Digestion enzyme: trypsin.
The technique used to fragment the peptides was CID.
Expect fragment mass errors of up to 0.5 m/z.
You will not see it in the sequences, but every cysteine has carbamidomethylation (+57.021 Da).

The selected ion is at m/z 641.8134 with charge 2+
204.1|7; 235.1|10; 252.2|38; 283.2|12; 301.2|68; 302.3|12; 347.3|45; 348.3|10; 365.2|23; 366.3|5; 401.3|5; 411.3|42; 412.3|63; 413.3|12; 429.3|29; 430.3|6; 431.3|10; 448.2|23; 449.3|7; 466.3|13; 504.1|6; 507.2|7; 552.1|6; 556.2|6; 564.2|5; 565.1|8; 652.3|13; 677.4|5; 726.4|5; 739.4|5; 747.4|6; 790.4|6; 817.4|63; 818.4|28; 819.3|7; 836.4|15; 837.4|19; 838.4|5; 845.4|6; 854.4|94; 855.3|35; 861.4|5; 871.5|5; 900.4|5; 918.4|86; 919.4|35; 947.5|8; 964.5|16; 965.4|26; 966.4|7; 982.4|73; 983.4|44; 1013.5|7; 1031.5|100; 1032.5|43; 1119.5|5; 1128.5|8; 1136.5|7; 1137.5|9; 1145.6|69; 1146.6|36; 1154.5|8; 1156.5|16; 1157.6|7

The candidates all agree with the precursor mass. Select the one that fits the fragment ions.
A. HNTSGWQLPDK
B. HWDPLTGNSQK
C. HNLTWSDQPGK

C - HNLTWSDQPGK. Ion types: b and y; matched: 4 for A, 3 for B and 15 for C.

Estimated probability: 99%
Peak labels: {"y9": 1031.5, "b7": 854.4, "y8": 918.4, "b8": 982.4, "y10": 1145.6, "y3": 301.2, "y7": 817.4, "b3-H2O": 347.3, "b8 13C": 983.4, "y9 13C": 1032.5, "y4-H2O": 411.3, "b2": 252.2, "y10 13C": 1146.6, "y8 13C": 919.4, "b7 13C": 855.3, "y4": 429.3, "y7 13C": 818.4, "b8-NH3": 965.4, "b3": 365.2, "b4-H2O": 448.2, "b7-NH3": 837.4, "b8-H2O": 964.5, "b7-H2O": 836.4, "b5": 652.3, "b4": 466.3, "y3-H2O": 283.2, "b2-NH3": 235.1, "y10-NH3": 1128.5, "y9-H2O": 1013.5, "b10": 1136.5, "y2": 204.1, "b8-NH3 13C": 966.4, "y4 13C": 430.3, "b3 13C": 366.3, "b7-NH3 13C": 838.4, "b6": 739.4, "b10-NH3": 1119.5, "y8-H2O": 900.4}